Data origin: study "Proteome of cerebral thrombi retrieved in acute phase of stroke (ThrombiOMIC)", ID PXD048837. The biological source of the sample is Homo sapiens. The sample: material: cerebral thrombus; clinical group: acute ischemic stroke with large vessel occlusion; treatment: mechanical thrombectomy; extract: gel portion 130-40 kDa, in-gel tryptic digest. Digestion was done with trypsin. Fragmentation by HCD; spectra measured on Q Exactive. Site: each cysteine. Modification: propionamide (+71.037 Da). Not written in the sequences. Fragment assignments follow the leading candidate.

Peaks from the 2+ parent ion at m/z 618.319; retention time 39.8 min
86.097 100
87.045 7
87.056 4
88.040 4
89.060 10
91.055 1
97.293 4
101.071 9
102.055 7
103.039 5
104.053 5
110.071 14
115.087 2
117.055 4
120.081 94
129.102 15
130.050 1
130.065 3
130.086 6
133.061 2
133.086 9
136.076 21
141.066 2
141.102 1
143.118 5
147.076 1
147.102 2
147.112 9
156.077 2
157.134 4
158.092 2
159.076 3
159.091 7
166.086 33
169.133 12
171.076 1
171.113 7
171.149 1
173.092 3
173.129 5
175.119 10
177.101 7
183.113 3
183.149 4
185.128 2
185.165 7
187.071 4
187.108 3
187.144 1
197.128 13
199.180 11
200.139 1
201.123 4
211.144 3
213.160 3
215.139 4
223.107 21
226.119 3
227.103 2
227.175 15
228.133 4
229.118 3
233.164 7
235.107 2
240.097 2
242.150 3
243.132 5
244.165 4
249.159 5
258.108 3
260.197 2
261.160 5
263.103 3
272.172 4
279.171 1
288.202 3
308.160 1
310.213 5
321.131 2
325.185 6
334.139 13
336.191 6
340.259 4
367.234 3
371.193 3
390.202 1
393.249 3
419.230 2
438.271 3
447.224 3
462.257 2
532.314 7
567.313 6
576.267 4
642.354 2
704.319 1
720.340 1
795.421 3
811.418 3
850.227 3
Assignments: 166.086 y1; 223.107 y2; 336.191 y3; 532.314 y5; 187.071 b2; 334.139 b3; 447.224 b4; 576.267 b5; 704.319 b6; 159.076 a2; 419.230 a4; 143.118 LG-CO internal; 169.133 PV-CO internal; 171.113 LG internal; 185.165 VL-CO internal; 197.128 PV internal; 213.160 VL internal; 215.139 LE-CO internal; 226.119 QP internal; 233.164 FL-CO internal; 235.107 DF-CO internal; 240.097 EQ-H2O internal; 243.132 LE internal; 258.108 EQ internal; 261.160 FL internal; 263.103 DF internal; 310.213 PVL internal; 325.185 QPV internal; 367.234 PVLG internal; 371.193 LEQ internal; 390.202 FLE internal; 438.271 QPVL internal; 86.097 imm(L/I); 88.040 imm(D); 101.071 imm(Q); 102.055 imm(E); 120.081 imm(F)
Top candidate: ADFLEQPVLGF
Est. probability: 0.99
Mods: none
Formula: C59H86N12O17
Intensity explained: 59%
Backbone bonds with an ion: 8 of 10
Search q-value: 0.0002
Organism: Homo sapiens
Termini: one end was not made by the enzyme